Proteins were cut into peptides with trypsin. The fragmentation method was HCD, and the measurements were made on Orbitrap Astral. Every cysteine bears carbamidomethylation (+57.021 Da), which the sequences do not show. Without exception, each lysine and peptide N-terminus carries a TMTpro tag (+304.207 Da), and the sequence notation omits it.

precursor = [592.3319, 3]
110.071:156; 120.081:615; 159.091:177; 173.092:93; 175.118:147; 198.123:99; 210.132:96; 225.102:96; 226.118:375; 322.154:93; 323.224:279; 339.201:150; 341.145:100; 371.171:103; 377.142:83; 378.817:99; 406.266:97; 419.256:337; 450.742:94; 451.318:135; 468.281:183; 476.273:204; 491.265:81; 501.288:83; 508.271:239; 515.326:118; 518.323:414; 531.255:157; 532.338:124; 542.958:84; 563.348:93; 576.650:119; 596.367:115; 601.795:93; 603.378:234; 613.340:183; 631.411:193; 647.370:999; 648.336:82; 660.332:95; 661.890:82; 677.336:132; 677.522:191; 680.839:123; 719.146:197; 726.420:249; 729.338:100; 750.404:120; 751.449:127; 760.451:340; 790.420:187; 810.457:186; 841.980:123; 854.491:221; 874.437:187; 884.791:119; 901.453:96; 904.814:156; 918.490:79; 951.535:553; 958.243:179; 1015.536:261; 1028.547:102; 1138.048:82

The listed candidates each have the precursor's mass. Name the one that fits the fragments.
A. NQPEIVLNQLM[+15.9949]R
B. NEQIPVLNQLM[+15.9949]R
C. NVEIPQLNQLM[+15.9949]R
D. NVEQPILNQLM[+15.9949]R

Best fit: C
Count of matched b and y ions: 5 for A, 5 for B, 11 for C and 7 for D.

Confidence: 0.99
Explained peaks: 647.370 [b3+], 951.535 [y8-CH4SO+], 518.323 [b2+], 760.451 [b4+], 419.256 [b1+], 1015.536 [y8+], 726.420 [y6-CH4SO+], 508.271 [y8++], 476.273 [y8-CH4SO++], 790.420 [y6+], 613.340 [y5-CH4SO+], 339.201 [int(IPQ)], 175.118 [y1+], 677.336 [y5+], 901.453 [y7-NH3+], 322.154 [y2+], 918.490 [y7+]